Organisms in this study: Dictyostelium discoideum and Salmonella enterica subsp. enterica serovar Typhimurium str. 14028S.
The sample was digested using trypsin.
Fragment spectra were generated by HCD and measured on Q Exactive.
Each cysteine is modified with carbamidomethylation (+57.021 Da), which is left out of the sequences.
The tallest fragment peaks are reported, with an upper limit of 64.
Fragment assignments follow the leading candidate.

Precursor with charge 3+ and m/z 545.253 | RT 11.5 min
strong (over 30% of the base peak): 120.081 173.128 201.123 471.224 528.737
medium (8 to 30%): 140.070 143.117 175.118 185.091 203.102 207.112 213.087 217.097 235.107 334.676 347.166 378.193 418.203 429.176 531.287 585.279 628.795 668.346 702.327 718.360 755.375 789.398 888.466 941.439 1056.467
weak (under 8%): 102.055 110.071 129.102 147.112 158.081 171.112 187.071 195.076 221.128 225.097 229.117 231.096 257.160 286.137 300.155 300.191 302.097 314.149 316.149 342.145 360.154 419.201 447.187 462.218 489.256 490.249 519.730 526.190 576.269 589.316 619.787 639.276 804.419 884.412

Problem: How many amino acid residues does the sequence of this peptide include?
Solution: 15 residues.

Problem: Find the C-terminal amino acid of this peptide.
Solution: R (arginine).

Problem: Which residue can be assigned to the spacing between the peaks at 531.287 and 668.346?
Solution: Measured gap 137.059 versus residue mass 137.059: a match to histidine (H).

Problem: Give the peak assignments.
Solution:
  175.118 y1
  347.166 y3
  418.203 y4
  531.287 y5
  668.346 y6
  334.676 y6++
  755.375 y7
  378.193 y7++
  884.412 y8
  941.439 y9
  471.224 y9++
  1056.467 y10
  528.737 y10++
  585.279 y11++
  628.795 y12++
  702.327 y13++
  231.096 b2
  462.218 y9-H2O++
  519.730 y10-H2O++
  576.269 y11-H2O++
  619.787 y12-H2O++
  213.087 b2-H2O
  360.154 b3-H2O
  447.187 b4-H2O
  102.055 a1
  203.102 a2
  173.128 internal SI-CO
  187.071 internal GE
  201.123 internal SI
  207.112 internal FS-CO
  217.097 internal FS-H2O
  225.097 internal SH
  229.117 internal ID
  235.107 internal FS
  286.137 internal IDG
  302.097 internal DGE
  316.149 internal SID
  110.071 Imm-H
  120.081 Imm-F

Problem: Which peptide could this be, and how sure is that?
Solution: ETFSIDGESHLAGDR (prob. 99%)

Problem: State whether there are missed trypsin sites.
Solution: No missed cleavages.